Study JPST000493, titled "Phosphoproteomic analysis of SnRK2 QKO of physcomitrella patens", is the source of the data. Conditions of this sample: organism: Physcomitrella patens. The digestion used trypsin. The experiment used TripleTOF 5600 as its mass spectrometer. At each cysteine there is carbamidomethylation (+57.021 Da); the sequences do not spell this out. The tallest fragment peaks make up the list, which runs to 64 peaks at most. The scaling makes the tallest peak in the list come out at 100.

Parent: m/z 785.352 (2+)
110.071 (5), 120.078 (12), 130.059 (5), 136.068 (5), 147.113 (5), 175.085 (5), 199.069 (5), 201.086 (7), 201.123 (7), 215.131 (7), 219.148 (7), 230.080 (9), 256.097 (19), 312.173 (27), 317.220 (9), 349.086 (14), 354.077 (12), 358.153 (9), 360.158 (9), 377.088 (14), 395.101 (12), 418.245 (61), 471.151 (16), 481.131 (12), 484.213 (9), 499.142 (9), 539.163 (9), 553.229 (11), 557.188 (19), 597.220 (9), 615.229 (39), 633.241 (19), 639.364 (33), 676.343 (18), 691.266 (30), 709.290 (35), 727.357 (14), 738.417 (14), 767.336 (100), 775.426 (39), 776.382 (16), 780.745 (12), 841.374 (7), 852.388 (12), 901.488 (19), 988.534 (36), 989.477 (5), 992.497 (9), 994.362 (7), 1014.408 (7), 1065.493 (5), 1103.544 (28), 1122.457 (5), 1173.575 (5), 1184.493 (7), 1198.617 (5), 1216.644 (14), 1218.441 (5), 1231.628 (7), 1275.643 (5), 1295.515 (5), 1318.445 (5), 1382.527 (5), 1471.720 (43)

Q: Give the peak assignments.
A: 312.173 is y2 +HR, 639.364 is y5 +VLD, 738.417 is y6 +V, 901.488 is y7 +Y, 988.534 is y8 +S, 1103.544 is y9 +D, 1216.644 is y10 +L, 1198.617 is y10-H2O, 256.097 is b3-H3PO4, 484.213 is b5-H3PO4, 110.071 is imm. H

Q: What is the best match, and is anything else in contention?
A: S[Phospho]GELDSYVVLDHR 99%

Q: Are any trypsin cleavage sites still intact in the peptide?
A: None present.